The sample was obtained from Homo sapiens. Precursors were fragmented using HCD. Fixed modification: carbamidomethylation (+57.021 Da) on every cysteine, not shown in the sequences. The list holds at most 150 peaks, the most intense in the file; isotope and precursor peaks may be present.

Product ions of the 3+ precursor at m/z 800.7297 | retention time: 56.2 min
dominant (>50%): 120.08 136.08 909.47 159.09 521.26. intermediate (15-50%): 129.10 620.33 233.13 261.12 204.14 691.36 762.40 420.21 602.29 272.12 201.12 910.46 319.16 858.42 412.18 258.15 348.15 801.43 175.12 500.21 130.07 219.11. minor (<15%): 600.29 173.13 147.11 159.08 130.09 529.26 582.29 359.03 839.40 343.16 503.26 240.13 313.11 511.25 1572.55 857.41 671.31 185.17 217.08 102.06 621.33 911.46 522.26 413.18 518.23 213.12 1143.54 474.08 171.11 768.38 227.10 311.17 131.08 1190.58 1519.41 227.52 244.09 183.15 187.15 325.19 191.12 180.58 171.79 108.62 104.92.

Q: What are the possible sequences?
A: SAVGDVAWAPYSSTVFAAVTTDGK
Confidence: very high

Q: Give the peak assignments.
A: imm F = 120.08, y1-H2O = 129.10, y1-NH3 = 130.09, a2 = 131.08, imm Y = 136.08, y1 = 147.11, b2 = 159.08, imm W = 159.09, AV internal = 171.11, TV-CO internal = 173.13, FA-CO internal = 191.12, TV internal = 201.12, y2 = 204.14, TD internal = 217.08, FA internal = 219.11, PY-CO internal = 233.13, b3-H2O = 240.13, b3 = 258.15, PY internal = 261.12, VGD internal = 272.12, y3 = 319.16, AVGD internal = 343.16, PYS internal = 348.15, b5-H2O = 412.18, b5-H2O isotope = 413.18, y4 = 420.21, b6-H2O = 511.25, y5 = 521.26, y5 isotope = 522.26, b6 = 529.26, b7-H2O = 582.29, b7 = 600.29, y6 = 620.33, y6 isotope = 621.33, y7 = 691.36, y8 = 762.40, b8-H2O = 768.38, b9-H2O = 839.40, b9 = 857.41, y9 = 909.47

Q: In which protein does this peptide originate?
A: Dynein axonemal intermediate chain 1 (DNAI1, Q9UI46), residues 583 to 606.

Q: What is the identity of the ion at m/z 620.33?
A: m/z 620.33 is assigned as y6, that is, the last 6 residues (VTTDGK), charge 1+.